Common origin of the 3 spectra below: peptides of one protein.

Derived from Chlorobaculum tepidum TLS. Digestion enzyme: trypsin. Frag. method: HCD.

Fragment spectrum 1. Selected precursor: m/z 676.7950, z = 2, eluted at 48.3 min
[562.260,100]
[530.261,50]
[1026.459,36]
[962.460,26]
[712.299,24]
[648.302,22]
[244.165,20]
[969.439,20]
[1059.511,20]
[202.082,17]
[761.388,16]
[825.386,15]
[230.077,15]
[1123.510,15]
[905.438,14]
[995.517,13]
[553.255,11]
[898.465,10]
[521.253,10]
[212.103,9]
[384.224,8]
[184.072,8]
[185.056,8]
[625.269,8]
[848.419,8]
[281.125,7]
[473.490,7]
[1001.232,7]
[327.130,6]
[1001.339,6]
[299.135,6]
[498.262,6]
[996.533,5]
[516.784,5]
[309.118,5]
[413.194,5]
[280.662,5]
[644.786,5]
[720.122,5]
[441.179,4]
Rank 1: NDPGGSLSM(ox)SM(ox)PK [very high]
Marked peaks: 562.260 [y11++]; 530.261 [y11-CH4SO++]; 1026.459 [y10]; 962.460 [y10-CH4SO]; 712.299 [y6]; 648.302 [y6-CH4SO]; 244.165 [y2]; 969.439 [y9]; 1059.511 [y11-CH4SO]; 202.082 [a2]; 761.388 [y7-CH4SO]; 825.386 [y7]; 230.077 [b2]; 1123.510 [y11]; 905.438 [y9-CH4SO]; 553.255 [y11-H2O++]; 212.103 [PGG internal]; 625.269 [y5]; 848.419 [y8-CH4SO]; 327.130 [b3]; 299.135 [a3]; 309.118 [b3-H2O]; 413.194 [y7++]

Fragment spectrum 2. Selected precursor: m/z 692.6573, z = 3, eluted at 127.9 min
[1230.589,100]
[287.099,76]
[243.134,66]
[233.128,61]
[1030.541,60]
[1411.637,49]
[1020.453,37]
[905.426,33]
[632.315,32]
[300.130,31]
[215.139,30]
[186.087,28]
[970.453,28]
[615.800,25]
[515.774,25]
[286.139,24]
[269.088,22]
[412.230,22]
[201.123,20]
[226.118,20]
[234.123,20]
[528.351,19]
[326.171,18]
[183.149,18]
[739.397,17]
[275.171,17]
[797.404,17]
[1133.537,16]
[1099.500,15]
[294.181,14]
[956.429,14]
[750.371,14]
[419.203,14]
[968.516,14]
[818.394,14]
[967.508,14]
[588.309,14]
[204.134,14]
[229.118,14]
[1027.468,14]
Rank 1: DGNIGQNFPLDSWGYHAGK [very high]
Marked peaks: 1230.589 [y11]; 287.099 [b3]; 1020.453 [y9]; 905.426 [y8]; 632.315 [y6]; 300.130 [GQN internal]; 615.800 [y11++]; 269.088 [b3-H2O]; 412.230 [y4]; 326.171 [PLD internal]; 275.171 [y3]; 1133.537 [y10]; 956.429 [b18-H2O++]; 818.394 [y7]; 204.134 [y2]

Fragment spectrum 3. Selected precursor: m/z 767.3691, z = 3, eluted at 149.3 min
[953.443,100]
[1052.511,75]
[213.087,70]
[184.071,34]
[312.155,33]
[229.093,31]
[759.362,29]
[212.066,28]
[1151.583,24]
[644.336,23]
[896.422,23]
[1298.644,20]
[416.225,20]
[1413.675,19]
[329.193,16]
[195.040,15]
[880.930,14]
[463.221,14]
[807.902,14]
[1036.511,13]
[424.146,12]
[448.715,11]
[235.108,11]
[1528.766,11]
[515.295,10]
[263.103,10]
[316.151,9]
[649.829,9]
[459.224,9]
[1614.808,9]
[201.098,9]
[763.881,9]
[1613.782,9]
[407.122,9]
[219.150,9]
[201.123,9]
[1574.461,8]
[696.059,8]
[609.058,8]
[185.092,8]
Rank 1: NNPDVFSLDFVVGHDEVSPGR [very high]
Marked peaks: 953.443 [y9]; 1052.511 [y10]; 213.087 [PD internal]; 312.155 [PDV internal]; 229.093 [b2]; 759.362 [y7]; 212.066 [b2-NH3]; 1151.583 [y11]; 644.336 [y6]; 896.422 [y8]; 1298.644 [y12]; 416.225 [y4]; 1413.675 [y13]; 329.193 [y3]; 880.930 [y16++]; 463.221 [FSLD internal]; 1036.511 [y19++]; 424.146 [b4-NH3]; 448.715 [y8++]; 235.108 [FS internal]; 515.295 [y5]; 263.103 [DF internal]; 316.151 [SLD internal]; 649.829 [y12++]; 459.224 [PDVF internal]; 201.098 [a2]; 763.881 [y14++]; 1613.782 [y15]; 201.123 [SL internal]; 185.092 [SP internal]

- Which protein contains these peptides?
  N-acetylmuramoyl-L-alanine amidase (CT1225, Q8KD30).

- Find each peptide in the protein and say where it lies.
  DGNIGQNFPLDSWGYHAGK (115-133), NNPDVFSLDFVVGHDEVSPGR (214-234), NDPGGSLSMSMPK (236-248).

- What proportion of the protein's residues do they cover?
  Out of 258 residues, 53; that is 21%.